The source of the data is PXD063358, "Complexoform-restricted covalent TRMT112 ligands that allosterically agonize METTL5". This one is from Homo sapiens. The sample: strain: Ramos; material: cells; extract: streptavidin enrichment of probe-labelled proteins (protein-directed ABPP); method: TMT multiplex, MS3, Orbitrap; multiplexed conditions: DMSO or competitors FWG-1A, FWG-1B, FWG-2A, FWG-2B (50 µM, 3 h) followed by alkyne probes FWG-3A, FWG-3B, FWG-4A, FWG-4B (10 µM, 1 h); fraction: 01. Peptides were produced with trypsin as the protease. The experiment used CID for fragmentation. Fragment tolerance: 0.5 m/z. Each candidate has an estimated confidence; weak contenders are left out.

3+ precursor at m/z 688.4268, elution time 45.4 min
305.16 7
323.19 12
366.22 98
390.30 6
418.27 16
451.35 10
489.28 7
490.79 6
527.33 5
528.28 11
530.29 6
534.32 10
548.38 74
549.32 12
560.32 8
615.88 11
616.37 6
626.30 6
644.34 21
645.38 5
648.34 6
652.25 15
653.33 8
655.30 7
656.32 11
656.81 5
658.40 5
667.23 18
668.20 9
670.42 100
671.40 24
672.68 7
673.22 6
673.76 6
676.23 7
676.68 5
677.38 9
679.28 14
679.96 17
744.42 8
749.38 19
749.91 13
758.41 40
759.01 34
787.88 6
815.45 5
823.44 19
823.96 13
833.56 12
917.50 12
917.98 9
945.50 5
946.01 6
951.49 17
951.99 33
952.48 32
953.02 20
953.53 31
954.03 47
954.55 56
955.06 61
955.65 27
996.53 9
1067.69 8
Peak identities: {"y1": 451.35, "y2": 548.38, "y4": 1067.69, "y4^2": 534.32, "y5^2": 615.88, "y9^2": 787.88, "y10^2": 823.44, "b1": 418.27, "b2": 489.28, "b3": 560.32, "b6": 833.56, "b7": 996.53, "b9^2": 758.41, "y2-H2O": 530.29, "a1": 390.30, "y2 isotope": 549.32}
Likeliest peptide: (tmtpro)-IAATTAYSK(tmtpro)PK(tmtpro) (confidence 99%)
Molecular formula: C76[13C]21H162N16[15N]6O25
Mass error: -1.1 ppm
Bonds covered: 7 of 10
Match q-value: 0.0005
Protein match: Mitogen-activated protein kinase kinase kinase 7 (MAP3K7, O43318)
Protein positions: 399-409
Stretches of unproven order: T4-A6, S8-K9